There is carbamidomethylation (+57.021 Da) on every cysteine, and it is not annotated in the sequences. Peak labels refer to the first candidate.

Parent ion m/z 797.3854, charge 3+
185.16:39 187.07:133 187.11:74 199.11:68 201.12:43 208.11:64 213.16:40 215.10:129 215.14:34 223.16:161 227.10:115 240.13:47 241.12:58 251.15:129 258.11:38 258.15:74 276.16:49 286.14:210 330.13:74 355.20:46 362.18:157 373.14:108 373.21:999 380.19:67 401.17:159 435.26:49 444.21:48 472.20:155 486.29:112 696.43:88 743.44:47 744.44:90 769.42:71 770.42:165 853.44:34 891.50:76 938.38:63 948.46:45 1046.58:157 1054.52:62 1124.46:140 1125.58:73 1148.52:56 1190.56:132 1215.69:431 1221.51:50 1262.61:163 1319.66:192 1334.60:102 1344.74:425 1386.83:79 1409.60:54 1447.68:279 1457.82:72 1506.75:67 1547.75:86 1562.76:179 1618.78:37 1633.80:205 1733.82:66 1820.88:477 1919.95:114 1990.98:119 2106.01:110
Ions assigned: 276.16 (y2), 373.21 (y3), 187.11 (y3++), 486.29 (y4), 696.43 (y6), 1125.58 (y10), 1319.66 (y12), 1562.76 (y14), 1633.80 (y15), 187.07 (b2), 286.14 (b3), 401.17 (b4), 472.20 (b5), 355.20 (y3-H2O), 258.15 (a3), 444.21 (a5), 330.13 (DVD internal)
Best candidate: ADVDAVWAGWGHAS[Formyl]ENPLLPEK
Probability: 0.85
Runners-up: n/a
Theoretical neutral mass: 2389.1339 Da
Precursor error: +0.2 ppm
Intensity explained: 36%
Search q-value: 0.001
Neutral mass: 2389.134 Da
Order taken from the database: A1-D2, V6-W7, G9-W10, G11-H12, A13-N16, P17-L18, E21-K22

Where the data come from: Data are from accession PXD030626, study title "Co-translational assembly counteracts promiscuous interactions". Taxon: Saccharomyces cerevisiae. Recorded for this sample: material: affinity pull-down eluate. Protease: trypsin. Measured on Orbitrap Fusion Lumos. Fragment m/z values are singly charged equivalents where a charge could be assigned, and as recorded otherwise.